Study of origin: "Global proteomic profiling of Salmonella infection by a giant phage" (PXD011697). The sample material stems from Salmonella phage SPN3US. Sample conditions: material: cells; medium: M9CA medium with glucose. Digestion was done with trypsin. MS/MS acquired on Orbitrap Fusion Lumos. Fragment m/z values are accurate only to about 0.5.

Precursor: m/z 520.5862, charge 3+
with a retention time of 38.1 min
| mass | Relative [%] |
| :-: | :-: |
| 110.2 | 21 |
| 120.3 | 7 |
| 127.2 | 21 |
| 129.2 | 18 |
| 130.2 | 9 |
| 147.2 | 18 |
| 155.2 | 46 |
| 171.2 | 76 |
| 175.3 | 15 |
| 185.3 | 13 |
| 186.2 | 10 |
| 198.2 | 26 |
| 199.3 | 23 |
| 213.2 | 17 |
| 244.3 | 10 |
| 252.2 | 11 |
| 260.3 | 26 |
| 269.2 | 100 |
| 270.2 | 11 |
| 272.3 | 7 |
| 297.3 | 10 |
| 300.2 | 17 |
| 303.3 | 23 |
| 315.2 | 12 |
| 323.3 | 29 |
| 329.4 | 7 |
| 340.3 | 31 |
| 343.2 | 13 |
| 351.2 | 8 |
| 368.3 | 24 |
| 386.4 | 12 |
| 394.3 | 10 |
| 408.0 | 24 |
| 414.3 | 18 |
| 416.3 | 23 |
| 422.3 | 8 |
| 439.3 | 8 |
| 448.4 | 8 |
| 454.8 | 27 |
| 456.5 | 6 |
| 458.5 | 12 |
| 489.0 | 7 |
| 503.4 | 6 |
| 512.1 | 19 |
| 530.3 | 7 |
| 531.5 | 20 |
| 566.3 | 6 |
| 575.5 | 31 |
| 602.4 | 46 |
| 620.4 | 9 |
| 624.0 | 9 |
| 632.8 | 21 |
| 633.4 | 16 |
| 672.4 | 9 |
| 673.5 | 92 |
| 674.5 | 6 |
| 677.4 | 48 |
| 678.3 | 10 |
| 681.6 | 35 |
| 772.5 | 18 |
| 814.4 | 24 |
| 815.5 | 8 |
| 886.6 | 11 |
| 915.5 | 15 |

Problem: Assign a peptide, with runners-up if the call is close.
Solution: VVPDSFTHGTSEQR
Certainty: confident

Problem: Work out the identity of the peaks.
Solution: y1 at 175.3, y2 at 303.3, y4 2+ at 260.3, y5 at 620.4, y6 at 677.4, y7 at 814.4, y7 2+ at 408.0, y7 3+ at 272.3, y8 at 915.5, y8 2+ at 458.5, y10 2+ at 575.5, y11 2+ at 632.8, y12 2+ at 681.6, y12 3+ at 454.8, y3-H2O at 414.3, y5-H2O at 602.4, y10-H2O 2+ at 566.3, a2 at 171.2, immonium H at 110.2, immonium F at 120.3, y6 iso1 at 678.3, y7 iso1 at 815.5